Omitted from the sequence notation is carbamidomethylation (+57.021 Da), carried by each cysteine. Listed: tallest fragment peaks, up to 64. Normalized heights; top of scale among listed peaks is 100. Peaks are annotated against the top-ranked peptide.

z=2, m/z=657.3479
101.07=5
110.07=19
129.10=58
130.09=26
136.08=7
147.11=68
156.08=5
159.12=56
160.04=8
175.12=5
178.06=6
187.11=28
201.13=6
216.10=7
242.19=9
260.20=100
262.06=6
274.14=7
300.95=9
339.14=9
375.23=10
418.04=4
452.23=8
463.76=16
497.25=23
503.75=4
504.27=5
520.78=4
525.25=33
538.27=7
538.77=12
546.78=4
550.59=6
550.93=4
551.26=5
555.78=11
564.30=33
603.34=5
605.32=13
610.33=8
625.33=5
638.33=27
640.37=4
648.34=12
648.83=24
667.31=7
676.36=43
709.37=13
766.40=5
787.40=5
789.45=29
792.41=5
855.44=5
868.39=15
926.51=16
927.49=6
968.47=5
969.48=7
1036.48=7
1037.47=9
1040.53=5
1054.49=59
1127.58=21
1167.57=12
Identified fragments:
immonium H	110.07
y1-H2O	129.10
y1-NH3	130.09
y1	147.11
a2	159.12
b2	187.11
y2-H2O	242.19
y2	260.20
b3	274.14
int SNH	339.14
y3	375.23
int SNHI	452.23
y8^2+	463.76
a5	497.25
y4	504.27
y9^2+	520.78
b5	525.25
y10-NH3^2+	555.78
y10^2+	564.30
y5	605.32
b6	638.33
precursor-H2O^2+	648.34
precursor-NH3^2+	648.83
y6	676.36
b7	709.37
y7	789.45
b8-H2O	792.41
y8	926.51
b10-H2O	1036.48
b10-NH3	1037.47
b10	1054.49
y10	1127.58
b11	1167.57
Match: SVSNHIATEDIK, probability 0.99
Modified residues: none; Molecular formula: C55H92N16O21; Theoretical neutral mass: 1312.6623 Da; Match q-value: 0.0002; Source protein: DAK2 domain-containing protein (RAK27_17205, A0AAW9K3M9); Location: 231-242; Precursor neutral mass: 1312.681 Da; Order not shown by the fragments: S1-V2

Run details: Conditions of this sample: material: bacterial cells; medium: meat simulation medium; time: exponential growth phase. Proteolysis was carried out with trypsin. The instrument in this experiment was Q Exactive HF-X; ions were fragmented by HCD.